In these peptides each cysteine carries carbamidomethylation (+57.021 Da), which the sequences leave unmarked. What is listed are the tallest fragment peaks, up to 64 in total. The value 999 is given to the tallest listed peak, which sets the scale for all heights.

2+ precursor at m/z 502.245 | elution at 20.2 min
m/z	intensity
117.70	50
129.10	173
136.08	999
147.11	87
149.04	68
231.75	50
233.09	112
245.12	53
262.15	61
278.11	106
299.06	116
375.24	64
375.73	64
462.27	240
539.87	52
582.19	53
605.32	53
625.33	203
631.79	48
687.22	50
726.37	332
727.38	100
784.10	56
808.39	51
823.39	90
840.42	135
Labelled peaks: {"262.15": "y2", "375.24": "y3", "462.27": "y4", "625.33": "y5", "726.37": "y6", "840.42": "y7", "278.11": "b2", "245.12": "y2-17", "823.39": "y7-17", "136.08": "Imm-Y"}
Candidate: YNTYSISR (prob. 0.99)
Molecular formula: C44H66N12O15; Monoisotopic mass: 1002.4771 Da; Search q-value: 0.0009; Measured neutral mass: 1002.475 Da

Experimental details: Sample details: organism: Plasmodium falciparum. Digestion was done with trypsin. MS/MS fragmentation: HCD.